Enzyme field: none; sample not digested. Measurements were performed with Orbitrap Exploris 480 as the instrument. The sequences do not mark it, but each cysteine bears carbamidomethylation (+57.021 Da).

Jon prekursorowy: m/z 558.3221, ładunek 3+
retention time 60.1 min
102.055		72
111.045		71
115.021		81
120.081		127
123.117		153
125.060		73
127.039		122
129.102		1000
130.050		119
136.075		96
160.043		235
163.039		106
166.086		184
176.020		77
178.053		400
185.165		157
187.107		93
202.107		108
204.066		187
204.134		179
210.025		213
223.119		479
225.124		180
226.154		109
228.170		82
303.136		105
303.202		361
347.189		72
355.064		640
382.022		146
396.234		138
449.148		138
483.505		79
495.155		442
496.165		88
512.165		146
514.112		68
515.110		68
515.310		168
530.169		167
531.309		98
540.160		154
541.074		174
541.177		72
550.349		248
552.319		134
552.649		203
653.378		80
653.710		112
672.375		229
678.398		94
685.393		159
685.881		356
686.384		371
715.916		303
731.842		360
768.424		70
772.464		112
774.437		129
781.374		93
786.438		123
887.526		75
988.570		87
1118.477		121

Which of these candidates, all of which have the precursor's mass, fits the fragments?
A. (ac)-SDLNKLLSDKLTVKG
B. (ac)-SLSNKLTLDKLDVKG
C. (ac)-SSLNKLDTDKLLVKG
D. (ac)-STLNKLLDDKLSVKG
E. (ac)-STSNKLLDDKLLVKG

Result: B, (ac)-SLSNKLTLDKLDVKG. A count of matched b and y ions gives 5 for A, 12 for B, 7 for C, 5 for D and 7 for E.

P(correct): 0.99
Matched peaks:
102.055,a_1+
130.050,b_1+
187.107,y_2-NH3+
204.134,y_2+
225.124,b_2-H2O+
303.202,y_3+
515.310,y_14+++
531.309,y_5+
552.319,prec-H2O+++
552.649,prec-NH3+++
685.393,b_6+
685.881,b_12++
686.384,b_12++ isotope
715.916,y_13++
768.424,b_7-H2O+
772.464,y_14++
774.437,y_7+
786.438,b_7+
887.526,y_8+
988.570,y_9+